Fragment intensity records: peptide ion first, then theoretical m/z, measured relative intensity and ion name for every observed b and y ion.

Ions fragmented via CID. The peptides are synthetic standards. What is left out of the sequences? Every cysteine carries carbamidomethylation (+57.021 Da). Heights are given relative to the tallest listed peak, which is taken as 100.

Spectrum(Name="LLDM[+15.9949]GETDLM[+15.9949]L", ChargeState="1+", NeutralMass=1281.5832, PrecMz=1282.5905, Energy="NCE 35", mz_values=[392.221, 489.238, 507.248, 546.259, 608.296, 675.302, 737.339, 776.349, 794.360, 891.376, 941.395, 1004.461, 1056.422, 1151.496, 1169.506], intensity_values=[1, 6, 2, 2, 10, 25, 3, 30, 5, 78, 24, 100, 21, 100, 6], label=["y3", "b4", "y4", "b5", "y5", "b6", "y6", "b7", "y7", "b8", "y8", "b9", "y9", "b10", "y10"])

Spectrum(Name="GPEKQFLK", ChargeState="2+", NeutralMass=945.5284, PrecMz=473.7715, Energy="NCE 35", mz_values=[147.113, 155.081, 260.197, 284.124, 332.213, 396.734, 400.719, 407.265, 412.219, 445.261, 535.324, 540.278, 663.419, 687.346, 792.461, 800.430], intensity_values=[18, 13, 12, 21, 1, 5, 16, 19, 14, 54, 34, 10, 62, 22, 30, 100], label=["y1", "b2", "y2", "b3", "y5++", "y6++", "b7++", "y3", "b4", "y7++", "y4", "b5", "y5", "b6", "y6", "b7"])

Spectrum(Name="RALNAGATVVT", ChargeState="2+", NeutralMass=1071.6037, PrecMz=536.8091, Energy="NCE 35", mz_values=[219.134, 419.250, 427.746, 477.280, 654.368, 755.416, 854.484, 953.553], intensity_values=[5, 23, 23, 100, 3, 2, 19, 3], label=["y2", "y4", "b9++", "b10++", "b7", "b8", "b9", "b10"])

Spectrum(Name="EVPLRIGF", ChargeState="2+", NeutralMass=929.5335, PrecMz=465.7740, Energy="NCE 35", mz_values=[166.086, 223.108, 229.118, 336.192, 351.719, 383.235, 492.293, 702.430, 765.462], intensity_values=[6, 6, 8, 6, 100, 2, 5, 27, 2], label=["y1", "y2", "b2", "y3", "y6++", "b7++", "y4", "y6", "b7"])

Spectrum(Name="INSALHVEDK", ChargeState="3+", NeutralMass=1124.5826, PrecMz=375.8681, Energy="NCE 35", mz_values=[147.113, 228.134, 262.140, 314.158, 318.677, 406.219, 432.732, 449.735, 490.251, 499.287, 506.757, 627.310, 740.394], intensity_values=[1, 10, 5, 2, 2, 4, 2, 58, 7, 22, 100, 1, 1], label=["y1", "b2", "y2", "y5++", "b6++", "y7++", "b8++", "y8++", "y4", "b5", "y9++", "y5", "y6"])

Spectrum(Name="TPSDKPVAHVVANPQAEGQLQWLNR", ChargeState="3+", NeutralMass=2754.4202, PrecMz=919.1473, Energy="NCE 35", mz_values=[289.162, 401.167, 402.246, 467.243, 479.267, 507.778, 516.777, 529.262, 566.311, 572.299, 588.325, 601.830, 607.817, 626.314, 658.852, 671.847, 707.378, 716.384, 720.373, 725.383, 771.407, 777.395, 796.420, 806.926, 812.913, 829.468, 862.447, 871.447, 899.958, 911.982, 933.479, 957.526, 963.987, 980.511, 1014.548, 1016.030, 1020.529, 1032.547, 1065.564, 1084.558, 1114.090, 1131.616, 1143.591, 1177.598, 1202.653, 1214.628, 1234.140, 1235.651, 1279.167, 1291.161, 1316.696, 1327.693, 1342.686, 1439.739, 1541.807, 1553.782, 1612.844, 1624.819, 1723.887], intensity_values=[8, 9, 19, 10, 2, 4, 23, 7, 18, 3, 54, 20, 2, 3, 95, 4, 10, 42, 100, 6, 29, 12, 7, 48, 7, 36, 21, 62, 16, 1, 9, 13, 32, 6, 57, 33, 45, 13, 2, 60, 24, 9, 41, 43, 15, 38, 41, 29, 6, 17, 38, 1, 6, 64, 2, 18, 1, 11, 6], label=["y2", "b4", "y3", "b9++", "y7++", "y8++", "b10++", "b5", "b11++", "y9++", "y4", "b12++", "y10++", "b6", "b13++", "y11++", "b14++", "y5", "y12++", "b7", "b15++", "y13++", "b8", "b16++", "y14++", "y6", "y15++", "b17++", "b18++", "y16++", "b9", "y7", "b19++", "y17++", "y8", "y18++", "b20++", "b10", "y19++", "b21++", "y20++", "b11", "y9", "b22++", "b12", "y10", "b23++", "y22++", "y23++", "b24++", "b13", "y24++", "y11", "y12", "b15", "y13", "b16", "y14", "y15"])

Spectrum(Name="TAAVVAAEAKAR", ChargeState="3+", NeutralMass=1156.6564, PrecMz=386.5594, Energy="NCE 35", mz_values=[173.092, 244.129, 343.198, 358.706, 408.240, 457.775, 493.293, 528.812], intensity_values=[9, 3, 2, 4, 18, 17, 100, 4], label=["b2", "b3", "b4", "y7++", "y8++", "y9++", "y10++", "y11++"])

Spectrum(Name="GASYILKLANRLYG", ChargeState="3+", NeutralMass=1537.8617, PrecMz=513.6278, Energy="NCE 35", mz_values=[216.098, 239.103, 347.188, 367.216, 379.161, 403.730, 423.758, 459.276, 467.777, 492.245, 508.288, 524.319, 580.861, 594.348, 605.329, 622.331, 650.890, 662.393, 693.368, 705.909, 732.422, 733.424, 806.452], intensity_values=[4, 5, 2, 4, 4, 5, 9, 9, 12, 12, 7, 40, 44, 2, 4, 16, 25, 40, 5, 100, 16, 5, 5], label=["b3", "y2", "y6++", "b7++", "b4", "y7++", "b8++", "b9++", "y8++", "b5", "y4", "y9++", "y10++", "b11++", "b6", "y5", "b12++", "y11++", "y6", "y12++", "b13++", "b7", "y7"])

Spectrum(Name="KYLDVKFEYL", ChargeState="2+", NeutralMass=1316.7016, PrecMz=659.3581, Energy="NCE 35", mz_values=[292.166, 295.165, 399.723, 405.250, 424.208, 447.758, 457.237, 512.279, 520.277, 571.276, 593.811, 595.311, 619.345, 699.371, 747.440, 798.440, 894.508, 913.467, 1023.551, 1026.551, 1186.614, 1189.614], intensity_values=[16, 45, 6, 25, 2, 2, 9, 16, 68, 30, 93, 8, 100, 48, 36, 83, 18, 49, 63, 75, 6, 95], label=["b2", "y2", "y6++", "b3", "y3", "b7++", "y7++", "b8++", "b4", "y4", "b9++", "y9++", "b5", "y5", "b6", "y6", "b7", "y7", "b8", "y8", "b9", "y9"])

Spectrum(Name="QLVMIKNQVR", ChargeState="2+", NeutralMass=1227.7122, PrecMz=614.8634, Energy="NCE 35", mz_values=[175.119, 242.150, 274.187, 322.696, 341.218, 357.223, 379.238, 402.246, 414.244, 444.758, 472.259, 478.273, 494.292, 516.289, 527.807, 550.834, 585.343, 644.384, 713.438, 757.468, 827.481, 888.508, 955.539, 987.577, 1054.608, 1100.661], intensity_values=[8, 16, 6, 3, 33, 5, 20, 17, 3, 20, 14, 2, 77, 84, 3, 16, 23, 100, 14, 55, 9, 89, 3, 52, 27, 2], label=["y1", "b2", "y2", "y5++", "b3", "b6++", "y6++", "y3", "b7++", "y7++", "b4", "b8++", "y8++", "y4", "b9++", "y9++", "b5", "y5", "b6", "y6", "b7", "y7", "b8", "y8", "b9", "y9"])

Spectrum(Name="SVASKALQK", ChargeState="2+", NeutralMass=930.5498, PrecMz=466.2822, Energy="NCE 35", mz_values=[147.113, 187.108, 230.150, 258.145, 275.171, 294.197, 329.200, 337.713, 345.177, 373.232, 388.255, 393.229, 422.766, 459.293, 473.272, 544.309, 587.388, 657.393, 674.420, 745.457, 785.452], intensity_values=[7, 20, 2, 9, 4, 3, 2, 5, 8, 100, 7, 5, 7, 22, 2, 4, 9, 6, 25, 69, 12], label=["y1", "b2", "y4++", "b3", "y2", "y5++", "b7++", "y6++", "b4", "y7++", "y3", "b8++", "y8++", "y4", "b5", "b6", "y5", "b7", "y6", "y7", "b8"])